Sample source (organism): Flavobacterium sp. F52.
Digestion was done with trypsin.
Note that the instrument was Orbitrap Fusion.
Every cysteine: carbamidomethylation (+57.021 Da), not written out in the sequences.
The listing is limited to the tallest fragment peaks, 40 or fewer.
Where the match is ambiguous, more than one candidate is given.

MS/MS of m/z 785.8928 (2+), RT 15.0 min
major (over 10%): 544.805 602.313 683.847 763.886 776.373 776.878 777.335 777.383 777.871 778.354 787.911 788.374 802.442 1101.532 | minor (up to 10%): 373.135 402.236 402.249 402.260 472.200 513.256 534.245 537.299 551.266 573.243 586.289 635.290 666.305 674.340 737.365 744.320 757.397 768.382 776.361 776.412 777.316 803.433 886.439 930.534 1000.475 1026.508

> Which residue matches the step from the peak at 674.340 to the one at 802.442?
Peak-to-peak difference 128.102; matches lysine (K), residue mass 128.095.

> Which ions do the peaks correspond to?
544.81 → y9++
602.31 → y10++
674.34 → y5
683.85 → y11++
757.40 → y12++
776.88 → p-H2O++
777.38 → p-NH3++
802.44 → y6
930.53 → y7
1026.51 → b9

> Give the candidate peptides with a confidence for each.
GFYDGTKKEEIQR
How sure: secure

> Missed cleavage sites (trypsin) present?
Count: 2. Location: after K7 and K8.

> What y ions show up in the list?
y5, y6, y7, y9, y10, y11 and y12.

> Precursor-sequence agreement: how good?
Error -4.9 ppm vs. calculated m/z 785.8966.